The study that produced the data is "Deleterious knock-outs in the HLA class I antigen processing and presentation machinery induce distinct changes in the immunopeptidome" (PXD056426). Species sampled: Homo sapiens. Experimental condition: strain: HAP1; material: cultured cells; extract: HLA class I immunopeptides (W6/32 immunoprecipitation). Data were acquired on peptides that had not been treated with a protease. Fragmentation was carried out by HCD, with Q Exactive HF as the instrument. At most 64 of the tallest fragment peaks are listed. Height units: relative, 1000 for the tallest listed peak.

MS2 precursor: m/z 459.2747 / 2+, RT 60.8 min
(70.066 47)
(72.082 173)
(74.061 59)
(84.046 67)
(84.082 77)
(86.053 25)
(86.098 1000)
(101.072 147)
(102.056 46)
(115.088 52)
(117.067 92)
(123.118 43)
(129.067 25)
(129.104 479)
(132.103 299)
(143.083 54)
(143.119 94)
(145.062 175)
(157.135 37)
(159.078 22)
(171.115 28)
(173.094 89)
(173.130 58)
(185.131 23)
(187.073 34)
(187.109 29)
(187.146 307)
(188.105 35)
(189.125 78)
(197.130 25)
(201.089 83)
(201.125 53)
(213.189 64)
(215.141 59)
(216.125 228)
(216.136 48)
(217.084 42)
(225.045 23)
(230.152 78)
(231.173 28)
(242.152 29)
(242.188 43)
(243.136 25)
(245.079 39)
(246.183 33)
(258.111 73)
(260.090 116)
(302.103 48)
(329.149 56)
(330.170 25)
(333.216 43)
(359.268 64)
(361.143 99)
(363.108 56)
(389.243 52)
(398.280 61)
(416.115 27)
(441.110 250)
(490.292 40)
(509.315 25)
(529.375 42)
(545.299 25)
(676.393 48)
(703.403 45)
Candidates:
- TLDAAISKV 80%
Ion assignments: 246.183 (y2 +KV), 333.216 (y3 +S), 703.403 (y7), 215.141 (b2 +TL), 330.170 (b3 +D), 197.130 (b2-H2O), 74.061 (a1), 187.146 (a2), 258.111 (internal DAA), 72.082 (immonium V), 84.082 (immonium K-NH3), 86.098 (immonium L/I)